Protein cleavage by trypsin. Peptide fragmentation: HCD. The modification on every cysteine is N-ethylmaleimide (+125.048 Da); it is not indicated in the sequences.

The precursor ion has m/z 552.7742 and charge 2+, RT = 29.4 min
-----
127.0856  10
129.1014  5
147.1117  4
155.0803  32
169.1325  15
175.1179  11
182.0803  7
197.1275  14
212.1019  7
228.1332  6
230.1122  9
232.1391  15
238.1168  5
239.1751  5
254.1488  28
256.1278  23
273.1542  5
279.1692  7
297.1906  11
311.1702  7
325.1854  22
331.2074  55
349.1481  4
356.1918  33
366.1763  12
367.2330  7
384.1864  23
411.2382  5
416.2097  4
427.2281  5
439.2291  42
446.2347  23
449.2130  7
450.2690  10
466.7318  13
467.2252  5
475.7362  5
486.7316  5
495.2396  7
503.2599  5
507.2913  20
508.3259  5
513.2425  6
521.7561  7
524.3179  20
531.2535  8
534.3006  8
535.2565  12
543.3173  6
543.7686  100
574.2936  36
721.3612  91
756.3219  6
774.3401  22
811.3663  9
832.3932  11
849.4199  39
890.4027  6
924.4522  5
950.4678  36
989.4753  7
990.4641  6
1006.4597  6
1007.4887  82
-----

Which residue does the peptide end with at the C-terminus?
Arginine, symbol R.

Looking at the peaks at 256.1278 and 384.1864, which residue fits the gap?
Gap: 128.0586 | Match: glutamine (Q) | Residue mass: 128.0586

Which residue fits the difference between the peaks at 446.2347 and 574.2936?
The peaks are 128.0589 apart, matching glutamine (Q) with residue mass 128.0586.

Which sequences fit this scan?
PGTQFQDVGR (prob. 99%)

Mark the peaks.
a2 127.0856
b2 155.0803
y1 175.1179
internal TQ-H2O 212.1019
a3 228.1332
internal TQ 230.1122
y2 232.1391
b3-H2O 238.1168
b3 256.1278
y3 331.2074
a4 356.1918
b4-H2O 366.1763
b4 384.1864
y7-H2O++ 416.2097
y4 446.2347
y8-H2O++ 466.7318
y8-NH3++ 467.2252
y8++ 475.7362
y9-H2O++ 495.2396
a5 503.2599
b5-H2O 513.2425
b5 531.2535
prec-H2O++ 543.7686
y5 574.2936
y6 721.3612
b7-H2O 756.3219
b7 774.3401
y7-NH3 832.3932
y7 849.4199
y8 950.4678
y9-H2O 989.4753
y9-NH3 990.4641
y9 1007.4887

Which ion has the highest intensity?
m/z 543.7686 = prec-H2O++; the whole peptide after loss of water.

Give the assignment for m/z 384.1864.
Identity of m/z 384.1864: b4 - the first 4 residues (PGTQ), charge 1+.

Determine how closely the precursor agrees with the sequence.
The error is -1.9 ppm, given a calculated m/z of 552.7753.